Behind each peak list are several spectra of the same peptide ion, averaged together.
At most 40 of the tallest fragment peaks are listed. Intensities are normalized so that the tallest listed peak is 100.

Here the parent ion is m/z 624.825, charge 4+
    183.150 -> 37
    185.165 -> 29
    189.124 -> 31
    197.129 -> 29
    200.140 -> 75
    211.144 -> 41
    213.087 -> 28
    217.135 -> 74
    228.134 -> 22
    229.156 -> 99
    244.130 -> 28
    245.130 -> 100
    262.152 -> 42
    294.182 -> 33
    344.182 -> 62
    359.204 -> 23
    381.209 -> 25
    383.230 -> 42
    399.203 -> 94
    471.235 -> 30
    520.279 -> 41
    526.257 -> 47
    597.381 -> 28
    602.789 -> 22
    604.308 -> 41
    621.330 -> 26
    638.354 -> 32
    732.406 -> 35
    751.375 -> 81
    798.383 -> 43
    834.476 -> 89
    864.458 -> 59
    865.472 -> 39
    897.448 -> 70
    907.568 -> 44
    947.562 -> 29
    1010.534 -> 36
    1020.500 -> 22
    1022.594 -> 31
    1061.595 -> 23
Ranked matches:
1) KGFIANTLTPFVGDANTQTPEFK 60%
2) another sequence or form 40%
Matched peaks: 294.18 = y2, 520.28 = y4, 604.31 = y5-NH3, 621.33 = y5, 732.41 = b7, 865.47 = b17-H2O²⁺

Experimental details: Sample source (organism): Escherichia coli. Fragmentation type: HCD.